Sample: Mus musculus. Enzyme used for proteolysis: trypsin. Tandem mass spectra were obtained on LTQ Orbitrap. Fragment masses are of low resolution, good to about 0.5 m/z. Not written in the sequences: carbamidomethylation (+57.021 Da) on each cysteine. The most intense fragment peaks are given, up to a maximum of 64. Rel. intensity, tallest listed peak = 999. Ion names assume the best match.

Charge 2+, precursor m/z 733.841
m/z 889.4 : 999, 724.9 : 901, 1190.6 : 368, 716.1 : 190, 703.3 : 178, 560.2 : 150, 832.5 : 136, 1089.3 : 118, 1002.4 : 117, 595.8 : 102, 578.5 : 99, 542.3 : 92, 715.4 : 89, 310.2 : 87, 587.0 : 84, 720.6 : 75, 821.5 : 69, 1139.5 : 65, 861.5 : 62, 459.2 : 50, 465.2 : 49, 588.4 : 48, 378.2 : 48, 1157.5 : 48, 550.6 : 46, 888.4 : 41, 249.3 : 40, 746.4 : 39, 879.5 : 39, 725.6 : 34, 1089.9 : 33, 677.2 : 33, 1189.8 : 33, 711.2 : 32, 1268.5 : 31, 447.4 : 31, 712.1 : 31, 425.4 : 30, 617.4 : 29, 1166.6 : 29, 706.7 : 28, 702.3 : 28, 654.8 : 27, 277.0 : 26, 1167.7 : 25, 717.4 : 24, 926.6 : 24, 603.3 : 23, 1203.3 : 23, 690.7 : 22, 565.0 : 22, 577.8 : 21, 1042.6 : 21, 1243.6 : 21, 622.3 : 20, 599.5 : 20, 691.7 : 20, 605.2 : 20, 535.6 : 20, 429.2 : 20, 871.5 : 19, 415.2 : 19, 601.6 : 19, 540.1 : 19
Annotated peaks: 310.2: y2 +ER(+6), 425.4: y3 +D, 588.4: y4 +Y, 703.3: y5 +D, 832.5: y6 +E, 889.4: y7 +G, 1002.4: y8 +I, 1190.6: y10 +TS, 595.8: y10(2+), 277.0: b2 +IY, 378.2: b3 +T, 465.2: b4 +S, 578.5: b5 +I, 879.5: b8 +GED, 1042.6: b9 +Y, 1157.5: b10 +D, 587.0: y10-H2O(2+), 560.2: b5-H2O, 617.4: b6-H2O, 746.4: b7-H2O, 861.5: b8-H2O, 1139.5: b10-H2O, 1268.5: b11-H2O, 249.3: a2, 724.9: precursor-H2O(2+)
Peptide matches:
1. IYTSIGEDYDER(+6) - secure, 99%
Elemental formula: C57[13C]6H93N15O25 | Explained intensity: 72% | Backbone bonds with an ion: 9 of 11 | Source protein: Prohibitin 1 (Phb1, P67778) | Taxon: Mus musculus | Observed mass: 1465.667 Da